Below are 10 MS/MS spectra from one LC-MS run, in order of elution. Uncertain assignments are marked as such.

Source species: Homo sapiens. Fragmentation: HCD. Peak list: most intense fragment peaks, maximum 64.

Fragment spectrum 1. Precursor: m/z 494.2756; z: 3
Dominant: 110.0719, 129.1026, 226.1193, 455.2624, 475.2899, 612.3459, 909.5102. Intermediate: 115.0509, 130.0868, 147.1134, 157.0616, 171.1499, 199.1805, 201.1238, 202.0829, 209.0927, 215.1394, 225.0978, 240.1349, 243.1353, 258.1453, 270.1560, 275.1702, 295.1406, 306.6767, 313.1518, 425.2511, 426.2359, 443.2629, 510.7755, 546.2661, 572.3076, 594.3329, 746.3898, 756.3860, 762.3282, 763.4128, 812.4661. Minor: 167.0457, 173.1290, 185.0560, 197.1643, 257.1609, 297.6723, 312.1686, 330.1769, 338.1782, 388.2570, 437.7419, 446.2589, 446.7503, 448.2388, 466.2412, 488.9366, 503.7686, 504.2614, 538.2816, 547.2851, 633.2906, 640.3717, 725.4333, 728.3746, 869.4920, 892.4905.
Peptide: SNKIEPSLHSLQK - very high, 99%
Chemical formula: C64H109N19O21
Calculated monoisotopic mass: 1479.8045 Da
Mass error: +0.3 ppm
Intensity explained: 77%
Residues the ladder does not order: S1-N2
Fragment ions: 147.1134 [y1] | 275.1702 [y2] | 388.2570 [y3] | 475.2899 [y4] | 612.3459 [y5] | 306.6767 [y5²⁺] | 725.4333 [y6] | 812.4661 [y7] | 909.5102 [y8] | 455.2624 [y8²⁺] | 640.3717 [y11²⁺] | 202.0829 [b2] | 330.1769 [b3] | 443.2629 [b4] | 572.3076 [b5] | 756.3860 [b7] | 503.7686 [b9²⁺] | 547.2851 [b10²⁺] | 129.1026 [y1-H2O] | 130.0868 [y1-NH3] | 257.1609 [y2-H2O] | 258.1453 [y2-NH3] | 594.3329 [y5-H2O] | 297.6723 [y5-H2O²⁺] | 892.4905 [y8-NH3] | 446.2589 [y8-H2O²⁺] | 446.7503 [y8-NH3²⁺] | 510.7755 [y9-H2O²⁺] | 185.0560 [b2-NH3] | 312.1686 [b3-H2O] | 313.1518 [b3-NH3] | 425.2511 [b4-H2O] | 426.2359 [b4-NH3] | 538.2816 [b10-H2O²⁺] | 173.1290 [internal-SL-CO] | 201.1238 [internal-SL] | 215.1394 [internal-IE-CO] | 225.0978 [internal-HS] | 243.1353 [internal-IE] | 466.2412 [internal-HSLQ] | 110.0719 [imm. H]

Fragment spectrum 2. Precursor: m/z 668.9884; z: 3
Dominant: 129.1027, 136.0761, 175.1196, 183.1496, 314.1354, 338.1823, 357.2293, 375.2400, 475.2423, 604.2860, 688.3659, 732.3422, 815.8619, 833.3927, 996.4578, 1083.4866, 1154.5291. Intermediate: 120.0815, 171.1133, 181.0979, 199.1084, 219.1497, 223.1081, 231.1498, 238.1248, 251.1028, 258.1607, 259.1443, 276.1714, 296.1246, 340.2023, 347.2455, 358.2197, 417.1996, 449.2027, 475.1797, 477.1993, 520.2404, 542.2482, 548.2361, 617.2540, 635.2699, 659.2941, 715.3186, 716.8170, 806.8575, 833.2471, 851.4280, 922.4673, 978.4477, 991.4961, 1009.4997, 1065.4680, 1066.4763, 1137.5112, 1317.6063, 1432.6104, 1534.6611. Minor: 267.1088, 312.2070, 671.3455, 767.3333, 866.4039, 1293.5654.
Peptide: KFVPTDYASYTQEHYR - very high, 99%
Chemical formula: C92H129N23O28
Calculated monoisotopic mass: 2003.9377 Da
Mass error: +2.8 ppm
Intensity explained: 81%
Residues the ladder does not order: K1-F2
Fragment ions: 175.1196 [y1] | 338.1823 [y2] | 475.2423 [y3] | 238.1248 [y3²⁺] | 604.2860 [y4] | 732.3422 [y5] | 833.3927 [y6] | 417.1996 [y6²⁺] | 996.4578 [y7] | 1083.4866 [y8] | 542.2482 [y8²⁺] | 1154.5291 [y9] | 659.2941 [y10²⁺] | 1432.6104 [y11] | 716.8170 [y11²⁺] | 767.3333 [y12²⁺] | 815.8619 [y13²⁺] | 276.1714 [b2] | 375.2400 [b3] | 688.3659 [b6] | 851.4280 [b7] | 922.4673 [b8] | 1009.4997 [b9] | 715.3186 [y5-NH3] | 978.4477 [y7-H2O] | 1065.4680 [y8-H2O] | 1137.5112 [y9-NH3] | 806.8575 [y13-H2O²⁺] | 258.1607 [b2-H2O] | 259.1443 [b2-NH3] | 357.2293 [b3-H2O] | 671.3455 [b6-NH3] | 991.4961 [b9-H2O] | 347.2455 [a3] | 171.1133 [internal-PT-CO] | 181.0979 [internal-PT-H2O] | 199.1084 [internal-PT] | 223.1081 [internal-SY-CO] | 251.1028 [internal-SY] | 267.1088 [internal-EH] | 296.1246 [internal-PTD-H2O] | 314.1354 [internal-PTD] | 477.1993 [internal-PTDY] | 548.2361 [internal-PTDYA] | 635.2699 [internal-PTDYAS] | 120.0815 [imm. F] | 136.0761 [imm. Y]

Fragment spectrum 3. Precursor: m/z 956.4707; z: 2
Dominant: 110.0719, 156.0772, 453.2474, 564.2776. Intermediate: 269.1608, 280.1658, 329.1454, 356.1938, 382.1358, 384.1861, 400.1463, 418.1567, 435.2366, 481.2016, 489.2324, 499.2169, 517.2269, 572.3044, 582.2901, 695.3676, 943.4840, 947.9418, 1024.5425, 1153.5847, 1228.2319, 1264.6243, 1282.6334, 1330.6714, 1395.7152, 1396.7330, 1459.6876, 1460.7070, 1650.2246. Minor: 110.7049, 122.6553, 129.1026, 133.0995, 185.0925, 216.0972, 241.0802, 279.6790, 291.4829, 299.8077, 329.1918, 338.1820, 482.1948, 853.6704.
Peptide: DSTGGVLEESNKIEPSLH - very high, 99%
Chemical formula: C80H130N22O32
Calculated monoisotopic mass: 1910.9222 Da
Mass error: +2.5 ppm
Intensity explained: 75%
Residues the ladder does not order: D1-G5, S10-K12
Fragment ions: 156.0772 [y1] | 269.1608 [y2] | 356.1938 [y3] | 453.2474 [y4] | 582.2901 [y5] | 695.3676 [y6] | 1024.5425 [y9] | 1153.5847 [y10] | 1282.6334 [y11] | 1395.7152 [y12] | 418.1567 [b5] | 517.2269 [b6] | 1459.6876 [b14] | 338.1820 [y3-H2O] | 435.2366 [y4-H2O] | 564.2776 [y5-H2O] | 1264.6243 [y11-H2O] | 400.1463 [b5-H2O] | 499.2169 [b6-H2O] | 489.2324 [a6] | 185.0925 [internal-PS] | 216.0972 [internal-TGG] | 110.0719 [imm. H]

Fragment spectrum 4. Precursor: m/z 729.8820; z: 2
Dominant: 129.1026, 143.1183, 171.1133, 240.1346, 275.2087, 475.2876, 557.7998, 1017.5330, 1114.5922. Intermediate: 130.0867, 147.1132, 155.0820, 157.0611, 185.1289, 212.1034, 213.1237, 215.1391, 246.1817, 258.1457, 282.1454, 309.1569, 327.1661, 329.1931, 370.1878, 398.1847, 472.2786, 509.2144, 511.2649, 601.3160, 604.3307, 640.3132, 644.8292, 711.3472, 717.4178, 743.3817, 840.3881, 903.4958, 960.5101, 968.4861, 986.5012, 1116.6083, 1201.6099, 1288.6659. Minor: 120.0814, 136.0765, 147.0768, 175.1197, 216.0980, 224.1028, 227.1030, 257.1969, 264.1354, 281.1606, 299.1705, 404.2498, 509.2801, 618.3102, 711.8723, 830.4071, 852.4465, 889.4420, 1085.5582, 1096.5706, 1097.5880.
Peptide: GLSSPGGWLEAEKK - very high, 99%
Chemical formula: C65H103N17O21
Calculated monoisotopic mass: 1457.7514 Da
Mass error: -1.4 ppm
Intensity explained: 73%
Residues the ladder does not order: G1-L2
Fragment ions: 147.1132 [y1] | 275.2087 [y2] | 404.2498 [y3] | 475.2876 [y4] | 604.3307 [y5] | 717.4178 [y6] | 903.4958 [y7] | 960.5101 [y8] | 1017.5330 [y9] | 509.2801 [y9²⁺] | 1114.5922 [y10] | 557.7998 [y10²⁺] | 1201.6099 [y11] | 601.3160 [y11²⁺] | 1288.6659 [y12] | 644.8292 [y12²⁺] | 171.1133 [b2] | 258.1457 [b3] | 129.1026 [y1-H2O] | 130.0867 [y1-NH3] | 257.1969 [y2-H2O] | 1096.5706 [y10-H2O] | 240.1346 [b3-H2O] | 327.1661 [b4-H2O] | 143.1183 [a2] | 155.0820 [internal-PG] | 212.1034 [internal-PGG] | 398.1847 [internal-PGGW] | 511.2649 [internal-PGGWL] | 640.3132 [internal-PGGWLE]

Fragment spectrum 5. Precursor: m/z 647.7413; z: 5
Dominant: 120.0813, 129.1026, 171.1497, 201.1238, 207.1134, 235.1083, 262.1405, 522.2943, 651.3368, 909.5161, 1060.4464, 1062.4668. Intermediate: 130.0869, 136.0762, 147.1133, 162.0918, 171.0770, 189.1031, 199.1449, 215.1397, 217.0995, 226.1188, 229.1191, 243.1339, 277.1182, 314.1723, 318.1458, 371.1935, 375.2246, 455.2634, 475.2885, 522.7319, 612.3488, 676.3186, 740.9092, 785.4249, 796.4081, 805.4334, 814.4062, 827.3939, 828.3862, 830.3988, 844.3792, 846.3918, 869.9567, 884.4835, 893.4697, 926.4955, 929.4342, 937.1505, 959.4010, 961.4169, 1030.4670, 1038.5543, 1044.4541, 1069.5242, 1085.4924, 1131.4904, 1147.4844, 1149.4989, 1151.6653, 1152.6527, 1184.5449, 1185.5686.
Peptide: EKKGAPQKDSTGGVLEESNKIEPSLHSLQK - high, 90%
Chemical formula: C138H232N40O49
Calculated monoisotopic mass: 3233.6892 Da
Mass error: -5.9 ppm
Intensity explained: 17%
Residues the ladder does not order: E1-V14, S18-I21, P23-L25, S27-Q29
Fragment ions: 147.1133 [y1] | 475.2885 [y4] | 612.3488 [y5] | 909.5161 [y8] | 455.2634 [y8²⁺] | 1038.5543 [y9] | 740.9092 [y13²⁺] | 805.4334 [y14²⁺] | 869.9567 [y15²⁺] | 926.4955 [y16²⁺] | 129.1026 [y1-H2O] | 130.0869 [y1-NH3]

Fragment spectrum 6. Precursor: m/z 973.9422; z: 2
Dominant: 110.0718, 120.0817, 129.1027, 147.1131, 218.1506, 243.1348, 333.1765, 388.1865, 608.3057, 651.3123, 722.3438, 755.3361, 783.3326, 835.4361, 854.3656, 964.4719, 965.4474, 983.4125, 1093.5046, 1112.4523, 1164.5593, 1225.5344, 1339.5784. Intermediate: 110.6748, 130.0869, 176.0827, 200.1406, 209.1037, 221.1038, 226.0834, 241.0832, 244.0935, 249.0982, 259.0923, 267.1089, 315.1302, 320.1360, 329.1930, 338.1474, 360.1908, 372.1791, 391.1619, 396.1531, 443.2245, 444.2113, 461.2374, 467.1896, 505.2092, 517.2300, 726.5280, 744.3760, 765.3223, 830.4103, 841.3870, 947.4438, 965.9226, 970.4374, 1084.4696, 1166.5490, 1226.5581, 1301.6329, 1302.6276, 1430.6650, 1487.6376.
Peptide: (-17.03)-QYLEEHAEELNFQDAK - very high, 99%
Chemical formula: C86H123N21O31
Calculated monoisotopic mass: 1945.8694 Da
Mass error: +0.2 ppm
Intensity explained: 89%
Residues the ladder does not order: Q1-L3
Fragment ions: 147.1131 [y1] | 218.1506 [y2] | 333.1765 [y3] | 461.2374 [y4] | 608.3057 [y5] | 722.3438 [y6] | 835.4361 [y7] | 964.4719 [y8] | 1093.5046 [y9] | 1164.5593 [y10] | 1301.6329 [y11] | 651.3123 [y11²⁺] | 1430.6650 [y12] | 388.1865 [b3] | 517.2300 [b4] | 783.3326 [b6] | 854.3656 [b7] | 983.4125 [b8] | 1112.4523 [b9] | 1225.5344 [b10] | 1339.5784 [b11] | 129.1027 [y1-H2O] | 130.0869 [y1-NH3] | 200.1406 [y2-H2O] | 443.2245 [y4-H2O] | 444.2113 [y4-NH3] | 947.4438 [y8-NH3] | 765.3223 [b6-H2O] | 360.1908 [a3] | 755.3361 [a6] | 965.4474 [precursor-NH3²⁺] | 209.1037 [internal-HA] | 241.0832 [internal-EE-H2O] | 243.1348 [internal-LE] | 244.0935 [internal-QD] | 249.0982 [internal-EH-H2O] | 259.0923 [internal-EE] | 267.1089 [internal-EH] | 315.1302 [internal-QDA] | 320.1360 [internal-EHA-H2O] | 338.1474 [internal-EHA] | 372.1791 [internal-LEE] | 391.1619 [internal-FQD] | 396.1531 [internal-EEH] | 467.1896 [internal-EEHA] | 505.2092 [internal-NFQD] | 110.0718 [imm. H] | 120.0817 [imm. F]

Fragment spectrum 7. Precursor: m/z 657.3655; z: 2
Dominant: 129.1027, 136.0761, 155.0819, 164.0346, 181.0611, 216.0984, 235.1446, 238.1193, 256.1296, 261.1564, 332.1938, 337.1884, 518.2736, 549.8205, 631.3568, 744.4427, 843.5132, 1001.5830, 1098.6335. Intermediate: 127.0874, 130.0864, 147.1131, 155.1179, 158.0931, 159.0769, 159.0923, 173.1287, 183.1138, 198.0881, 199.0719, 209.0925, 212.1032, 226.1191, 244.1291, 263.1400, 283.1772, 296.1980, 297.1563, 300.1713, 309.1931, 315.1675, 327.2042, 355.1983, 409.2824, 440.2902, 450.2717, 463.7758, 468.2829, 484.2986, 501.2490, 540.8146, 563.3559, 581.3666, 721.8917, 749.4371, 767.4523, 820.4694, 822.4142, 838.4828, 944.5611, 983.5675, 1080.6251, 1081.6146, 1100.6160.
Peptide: SQPGTVLLWANK - very high, 99%
Chemical formula: C60H96N16O17
Calculated monoisotopic mass: 1312.7139 Da
Mass error: +1.9 ppm
Intensity explained: 68%
Residues the ladder does not order: S1-Q2
Fragment ions: 147.1131 [y1] | 261.1564 [y2] | 332.1938 [y3] | 518.2736 [y4] | 631.3568 [y5] | 744.4427 [y6] | 843.5132 [y7] | 944.5611 [y8] | 1001.5830 [y9] | 1098.6335 [y10] | 549.8205 [y10²⁺] | 216.0984 [b2] | 129.1027 [y1-H2O] | 130.0864 [y1-NH3] | 244.1291 [y2-NH3] | 315.1675 [y3-NH3] | 501.2490 [y4-NH3] | 463.7758 [y8-H2O²⁺] | 983.5675 [y9-H2O] | 1080.6251 [y10-H2O] | 1081.6146 [y10-NH3] | 540.8146 [y10-H2O²⁺] | 198.0881 [b2-H2O] | 199.0719 [b2-NH3] | 127.0874 [internal-PG-CO] | 155.0819 [internal-PG] | 159.0769 [internal-GT] | 226.1191 [internal-QP] | 238.1193 [internal-PGT-H2O] | 256.1296 [internal-PGT] | 300.1713 [internal-LW] | 355.1983 [internal-PGTV] | 468.2829 [internal-PGTVL] | 581.3666 [internal-PGTVLL] | 159.0923 [imm. W]

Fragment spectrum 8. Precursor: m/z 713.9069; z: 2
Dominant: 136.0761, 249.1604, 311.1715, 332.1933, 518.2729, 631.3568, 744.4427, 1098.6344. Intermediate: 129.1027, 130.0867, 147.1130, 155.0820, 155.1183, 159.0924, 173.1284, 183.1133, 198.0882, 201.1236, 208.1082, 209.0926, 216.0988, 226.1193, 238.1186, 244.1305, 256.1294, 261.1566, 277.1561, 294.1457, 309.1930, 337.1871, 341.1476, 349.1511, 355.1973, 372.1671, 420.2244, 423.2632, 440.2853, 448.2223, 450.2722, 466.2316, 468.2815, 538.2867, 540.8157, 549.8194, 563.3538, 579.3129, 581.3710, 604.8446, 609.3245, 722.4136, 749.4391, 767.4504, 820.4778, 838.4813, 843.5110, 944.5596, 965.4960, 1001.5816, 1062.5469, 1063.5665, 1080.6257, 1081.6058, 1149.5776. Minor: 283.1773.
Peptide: LSQPGTVLLWANK - very high, 99%
Chemical formula: C66H107N17O18
Calculated monoisotopic mass: 1425.7980 Da
Mass error: +0.9 ppm
Intensity explained: 64%
Residues the ladder does not order: L1-S2
Fragment ions: 147.1130 [y1] | 261.1566 [y2] | 332.1933 [y3] | 518.2729 [y4] | 631.3568 [y5] | 744.4427 [y6] | 843.5110 [y7] | 944.5596 [y8] | 1001.5816 [y9] | 1098.6344 [y10] | 549.8194 [y10²⁺] | 201.1236 [b2] | 129.1027 [y1-H2O] | 130.0867 [y1-NH3] | 244.1305 [y2-NH3] | 1080.6257 [y10-H2O] | 1081.6058 [y10-NH3] | 540.8157 [y10-H2O²⁺] | 604.8446 [y11-H2O²⁺] | 183.1133 [b2-H2O] | 311.1715 [b3-H2O] | 466.2316 [b5-NH3] | 173.1284 [a2] | 155.0820 [internal-PG] | 198.0882 [internal-SQ-H2O] | 216.0988 [internal-SQ] | 226.1193 [internal-QP] | 238.1186 [internal-PGT-H2O] | 256.1294 [internal-PGT] | 355.1973 [internal-PGTV] | 372.1671 [internal-WAN] | 468.2815 [internal-PGTVL] | 581.3710 [internal-PGTVLL] | 159.0924 [imm. W]

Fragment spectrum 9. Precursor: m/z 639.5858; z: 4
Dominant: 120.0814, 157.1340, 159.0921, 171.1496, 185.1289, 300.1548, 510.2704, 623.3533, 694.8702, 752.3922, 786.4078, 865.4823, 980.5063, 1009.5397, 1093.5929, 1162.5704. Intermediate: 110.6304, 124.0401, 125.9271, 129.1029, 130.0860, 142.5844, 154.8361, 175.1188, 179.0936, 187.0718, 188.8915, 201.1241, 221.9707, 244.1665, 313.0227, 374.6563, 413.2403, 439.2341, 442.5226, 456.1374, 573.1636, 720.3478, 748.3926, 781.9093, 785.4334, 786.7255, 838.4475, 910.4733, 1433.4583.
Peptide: REYQDLLN(+0.98)VKMALDIEIATYR - low, 60%; REYQ(+0.98)DLLNVKMALDIEIATYR - very low, 25%
Fragment ions, taking the likeliest candidate: 175.1188 [y1] | 439.2341 [y3] | 510.2704 [y4] | 623.3533 [y5] | 752.3922 [y6] | 865.4823 [y7] | 980.5063 [y8] | 1093.5929 [y9] | 300.1548 [internal-ALD] | 413.2403 [internal-ALDI]

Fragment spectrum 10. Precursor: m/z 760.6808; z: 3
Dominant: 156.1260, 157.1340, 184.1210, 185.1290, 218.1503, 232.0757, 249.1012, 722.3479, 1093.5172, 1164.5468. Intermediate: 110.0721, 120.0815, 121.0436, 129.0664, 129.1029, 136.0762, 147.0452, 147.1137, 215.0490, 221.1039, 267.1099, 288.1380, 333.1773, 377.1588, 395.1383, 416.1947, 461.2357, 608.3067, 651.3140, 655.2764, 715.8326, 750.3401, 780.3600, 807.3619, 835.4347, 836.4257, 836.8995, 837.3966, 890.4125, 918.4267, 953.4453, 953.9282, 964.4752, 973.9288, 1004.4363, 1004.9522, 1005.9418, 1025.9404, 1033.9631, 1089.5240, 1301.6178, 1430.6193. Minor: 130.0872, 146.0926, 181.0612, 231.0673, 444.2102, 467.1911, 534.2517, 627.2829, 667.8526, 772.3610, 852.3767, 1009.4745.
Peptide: (+43.01)-LC(+57.02)QYLEEHAEELNFQDAK - very high, 99%
Chemical formula: C98H146N26O35S
Calculated monoisotopic mass: 2279.0165 Da
Mass error: +1.8 ppm
Intensity explained: 37%
Residues the ladder does not order: L1-Q3
Fragment ions: 147.1137 [y1] | 218.1503 [y2] | 333.1773 [y3] | 461.2357 [y4] | 608.3067 [y5] | 722.3479 [y6] | 835.4347 [y7] | 964.4752 [y8] | 1093.5172 [y9] | 1164.5468 [y10] | 1301.6178 [y11] | 651.3140 [y11²⁺] | 715.8326 [y12²⁺] | 780.3600 [y13²⁺] | 836.8995 [y14²⁺] | 918.4267 [y15²⁺] | 130.0872 [y1-NH3] | 444.2102 [y4-NH3] | 129.1029 [a1] | 467.1911 [internal-EEHA] | 110.0721 [imm. H] | 120.0815 [imm. F] | 136.0762 [imm. Y]